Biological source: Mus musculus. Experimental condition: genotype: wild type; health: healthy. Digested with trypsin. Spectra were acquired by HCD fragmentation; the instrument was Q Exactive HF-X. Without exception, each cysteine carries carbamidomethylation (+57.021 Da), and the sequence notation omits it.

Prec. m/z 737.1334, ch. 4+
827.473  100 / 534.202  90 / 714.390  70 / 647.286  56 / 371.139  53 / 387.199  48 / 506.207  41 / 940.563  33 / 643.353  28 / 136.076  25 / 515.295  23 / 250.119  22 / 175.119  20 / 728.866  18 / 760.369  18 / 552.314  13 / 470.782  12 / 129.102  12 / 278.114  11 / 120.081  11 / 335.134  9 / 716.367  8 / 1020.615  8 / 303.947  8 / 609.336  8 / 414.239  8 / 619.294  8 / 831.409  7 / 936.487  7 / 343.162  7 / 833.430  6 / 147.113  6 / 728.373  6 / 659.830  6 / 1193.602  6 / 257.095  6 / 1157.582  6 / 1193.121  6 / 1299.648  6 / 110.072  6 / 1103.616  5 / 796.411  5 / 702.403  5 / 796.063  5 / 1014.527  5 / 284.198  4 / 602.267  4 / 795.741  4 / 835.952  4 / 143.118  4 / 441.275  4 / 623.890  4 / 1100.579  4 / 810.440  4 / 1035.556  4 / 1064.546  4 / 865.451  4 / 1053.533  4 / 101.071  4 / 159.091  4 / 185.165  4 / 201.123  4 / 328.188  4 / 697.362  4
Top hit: NYGILADATEQVGQHKDAYQVILDGVK - high
Modifications: none | Elemental formula: C130H205N35O43 | Error: +3.9 ppm | Share of listed intensity explained: 13% | Cleavages seen: 8 of 26 | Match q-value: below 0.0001 | Precursor neutral mass: 2944.504 Da | Order not fixed by the main ion series: N1-Y2, D7-A8, T9-V12, G13-V26
Explained peaks:
m/z 101.071: immonium Q
m/z 110.072: immonium H
m/z 129.102: y1-18
m/z 136.076: immonium Y
m/z 147.113: y1
m/z 250.119: a2
m/z 278.114: b2
m/z 335.134: b3
m/z 795.741: y22^3+
m/z 833.430: y23^3+
m/z 835.952: y15^2+
m/z 1064.546: y19^2+
m/z 1157.582: y21^2+
m/z 1193.121: y22^2+